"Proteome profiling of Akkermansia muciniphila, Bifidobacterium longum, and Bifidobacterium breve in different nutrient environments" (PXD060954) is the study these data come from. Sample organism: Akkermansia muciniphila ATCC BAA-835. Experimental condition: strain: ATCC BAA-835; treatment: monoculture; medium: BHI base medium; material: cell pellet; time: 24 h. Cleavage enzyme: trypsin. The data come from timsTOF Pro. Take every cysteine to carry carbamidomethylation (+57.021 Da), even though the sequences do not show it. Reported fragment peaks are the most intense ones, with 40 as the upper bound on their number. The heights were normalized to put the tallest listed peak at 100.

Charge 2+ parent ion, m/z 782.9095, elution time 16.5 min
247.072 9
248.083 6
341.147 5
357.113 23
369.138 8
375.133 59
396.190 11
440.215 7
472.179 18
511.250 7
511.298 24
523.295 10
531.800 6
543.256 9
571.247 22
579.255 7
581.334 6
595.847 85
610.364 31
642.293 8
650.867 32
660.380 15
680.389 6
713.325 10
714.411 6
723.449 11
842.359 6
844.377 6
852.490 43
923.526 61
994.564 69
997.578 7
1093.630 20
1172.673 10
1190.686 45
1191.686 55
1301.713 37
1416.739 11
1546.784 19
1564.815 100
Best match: MDQPVAAEIVNLHK (confidence 99%)
PTMs: none | Chemical formula: C68H113N19O21S | Matched intensity: 85% | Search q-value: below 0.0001 | Organism: Akkermansia muciniphila | Observed mass: 1563.804 Da | Stretches of unproven order: M1-D2, N11-K14
Annotated peaks: {"b2": 247.072, "internal DQP": 341.147, "b3": 375.133, "internal DQPV": 440.215, "b4": 472.179, "y4": 511.298, "a5": 543.256, "b5": 571.247, "y11²⁺": 595.847, "y5": 610.364, "b6": 642.293, "y12-H2O²⁺": 650.867, "b7": 713.325, "y6": 723.449, "b8": 842.359, "y7": 852.490, "y8": 923.526, "y9": 994.564, "y10": 1093.630, "y11-H2O": 1172.673, "y11": 1190.686, "y11 isotope": 1191.686, "y12-NH3": 1301.713, "y13-NH3": 1416.739, "p": 1564.815}